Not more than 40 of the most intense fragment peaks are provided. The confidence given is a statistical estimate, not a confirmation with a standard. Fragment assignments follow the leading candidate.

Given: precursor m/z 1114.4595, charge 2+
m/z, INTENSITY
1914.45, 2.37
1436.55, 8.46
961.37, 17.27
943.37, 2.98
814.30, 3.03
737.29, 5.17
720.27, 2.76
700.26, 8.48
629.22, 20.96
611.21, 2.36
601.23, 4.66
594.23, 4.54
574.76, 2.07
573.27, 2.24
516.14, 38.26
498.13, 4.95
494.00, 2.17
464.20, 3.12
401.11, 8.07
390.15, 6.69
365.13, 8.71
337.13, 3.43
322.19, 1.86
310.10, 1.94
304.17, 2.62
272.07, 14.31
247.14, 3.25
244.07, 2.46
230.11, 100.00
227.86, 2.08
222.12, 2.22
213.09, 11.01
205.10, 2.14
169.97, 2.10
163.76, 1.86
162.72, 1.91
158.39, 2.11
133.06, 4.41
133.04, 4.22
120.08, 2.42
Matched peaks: 133.06 [y1+], 230.11 [y2+], 390.15 [y3+], 594.23 [y5+], 272.07 [b2+], 401.11 [b3+], 516.14 [b4+], 629.22 [b5+], 700.26 [b6+], 814.30 [b7+], 961.37 [b8+], 1436.55 [b12+], 213.09 [y2-NH3+], 498.13 [b4-H2O+], 611.21 [b5-H2O+], 943.37 [b8-H2O+], 244.07 [a2+], 601.23 [a5+], 205.10 [int FG], 247.14 [int VF], 304.17 [int VFG], 365.13 [int FGC[+57.0215]], 464.20 [int VFGC[+57.0215]], 120.08 [Imm-F], 133.04 [Imm-C(cam)]
Possible identities: {"[-17.0265]-QC[+57.0215]EDLANFTENMVVFGC[+57.0215]PN": 0.99}
Modified residues: cyclisation to pyroglutamate on the N-terminus, carbamidomethylation on C2 and carbamidomethylation on C17
Formula: C94H138N24O33S3
Theoretical neutral mass: 2226.9020 Da
Precursor error: +1.1 ppm
Intensity explained: 89%
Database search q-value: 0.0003
Source protein: Complement C3 (C3, Q2UVX4)
Position in protein: 1643-1661
Order not shown by the fragments: Q1-C2, T9-M12, F15-G16

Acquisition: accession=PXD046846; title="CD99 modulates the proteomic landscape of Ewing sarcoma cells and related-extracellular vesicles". The sample was sourced from Homo sapiens. The digestion used trypsin. Instrument used: Q Exactive.